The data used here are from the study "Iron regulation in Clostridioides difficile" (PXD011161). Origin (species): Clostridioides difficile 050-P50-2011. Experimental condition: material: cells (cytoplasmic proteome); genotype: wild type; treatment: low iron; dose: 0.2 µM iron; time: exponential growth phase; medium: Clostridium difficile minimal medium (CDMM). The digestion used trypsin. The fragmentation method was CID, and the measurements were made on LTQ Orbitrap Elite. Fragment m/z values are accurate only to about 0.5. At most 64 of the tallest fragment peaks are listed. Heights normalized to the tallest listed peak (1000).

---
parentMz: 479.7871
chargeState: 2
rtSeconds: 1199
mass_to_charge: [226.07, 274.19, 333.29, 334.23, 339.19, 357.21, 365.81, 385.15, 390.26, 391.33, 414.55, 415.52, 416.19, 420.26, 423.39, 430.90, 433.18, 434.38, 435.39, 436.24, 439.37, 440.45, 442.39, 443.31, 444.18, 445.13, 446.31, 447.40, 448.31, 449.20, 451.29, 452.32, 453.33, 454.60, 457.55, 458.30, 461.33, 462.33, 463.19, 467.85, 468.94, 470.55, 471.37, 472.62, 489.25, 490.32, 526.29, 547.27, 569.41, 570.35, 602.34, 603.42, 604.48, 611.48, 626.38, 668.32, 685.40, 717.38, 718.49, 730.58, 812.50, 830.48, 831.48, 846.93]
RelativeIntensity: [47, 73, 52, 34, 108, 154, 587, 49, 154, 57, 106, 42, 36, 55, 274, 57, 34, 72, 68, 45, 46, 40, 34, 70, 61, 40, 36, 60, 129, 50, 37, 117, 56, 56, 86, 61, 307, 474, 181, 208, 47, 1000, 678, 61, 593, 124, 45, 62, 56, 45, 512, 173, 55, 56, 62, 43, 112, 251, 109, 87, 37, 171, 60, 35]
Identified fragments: {"y3 +TNR": 390.26, "y4 +V": 489.25, "y5 +I": 602.34, "y6 +K": 730.58, "y6++": 365.81, "y7++ +D": 423.39, "b3 +IDK": 357.21, "b5 +IV": 569.41, "b3-H2O": 339.19, "b4-H2O": 452.32, "precursor-H2O++": 470.55, "y3 M+1": 391.33, "y4 M+1": 490.32, "y5 M+1": 603.42}
Rank 1: IDKIVTNR
Confidence in the match: high, 99%
Modifications: none; Elemental formula: C41H75N13O13; Theoretical neutral mass: 957.5607 Da; Matched intensity: 46%; Bond coverage: 5 of 7; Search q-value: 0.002; Stretches of unproven order: T6-R8